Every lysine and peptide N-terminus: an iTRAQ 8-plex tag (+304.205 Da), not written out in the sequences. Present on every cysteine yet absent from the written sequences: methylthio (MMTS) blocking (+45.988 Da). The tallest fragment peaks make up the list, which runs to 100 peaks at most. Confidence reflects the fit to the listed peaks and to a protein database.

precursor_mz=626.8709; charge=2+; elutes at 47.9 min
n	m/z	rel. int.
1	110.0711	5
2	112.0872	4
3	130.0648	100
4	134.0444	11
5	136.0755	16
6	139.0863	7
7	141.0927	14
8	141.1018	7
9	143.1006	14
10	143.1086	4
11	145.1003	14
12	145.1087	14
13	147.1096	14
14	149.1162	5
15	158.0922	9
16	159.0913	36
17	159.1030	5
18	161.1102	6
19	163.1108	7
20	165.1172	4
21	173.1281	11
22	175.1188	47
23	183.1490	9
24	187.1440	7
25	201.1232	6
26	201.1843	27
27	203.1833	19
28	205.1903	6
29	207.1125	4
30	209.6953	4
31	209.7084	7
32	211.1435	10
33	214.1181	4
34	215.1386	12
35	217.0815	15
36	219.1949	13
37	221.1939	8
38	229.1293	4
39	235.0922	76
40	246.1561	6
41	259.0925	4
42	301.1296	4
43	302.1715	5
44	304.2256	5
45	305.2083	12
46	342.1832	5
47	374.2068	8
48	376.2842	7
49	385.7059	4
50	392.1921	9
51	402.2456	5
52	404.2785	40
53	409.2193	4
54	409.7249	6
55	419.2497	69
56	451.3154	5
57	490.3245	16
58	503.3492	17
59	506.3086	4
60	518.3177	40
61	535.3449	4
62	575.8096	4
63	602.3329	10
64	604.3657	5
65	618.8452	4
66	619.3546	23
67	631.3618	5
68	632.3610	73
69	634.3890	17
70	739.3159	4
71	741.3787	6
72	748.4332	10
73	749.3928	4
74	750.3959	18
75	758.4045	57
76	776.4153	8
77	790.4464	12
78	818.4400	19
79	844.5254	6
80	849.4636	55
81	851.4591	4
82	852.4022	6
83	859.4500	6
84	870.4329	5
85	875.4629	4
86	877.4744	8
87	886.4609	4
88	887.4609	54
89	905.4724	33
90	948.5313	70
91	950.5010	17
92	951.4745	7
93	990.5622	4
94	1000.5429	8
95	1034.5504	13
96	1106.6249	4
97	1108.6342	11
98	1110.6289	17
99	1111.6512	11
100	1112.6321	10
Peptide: VVMPLYAR (99%)
PTMs: only the fixed ones | Precursor error: -3.5 ppm | Share of listed intensity explained: 19% | Backbone bonds with an ion: 6 of 7
Annotation: 849.4636 y7; 175.1188 y1; 404.2785 b1; 619.3546 y5; 750.3959 y6; 503.3492 b2; 634.3890 b3; 136.0755 imm. Y; 602.3329 y5-NH3; 158.0922 y1-NH3; 392.1921 y3-NH3; 376.2842 a1; 246.1561 y2; 844.5254 b5; 409.2193 y3; 229.1293 y2-NH3; 112.0872 imm. R-NH3

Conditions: The sample is from Triticum aestivum. Conditions of this sample: strain: near-isogenic line pair qDSI.4B.1-8; material: flag leaf; time: 7 days after anthesis; fraction: 8. Peptides were produced with trypsin as the protease. Instrument used: Q Exactive HF.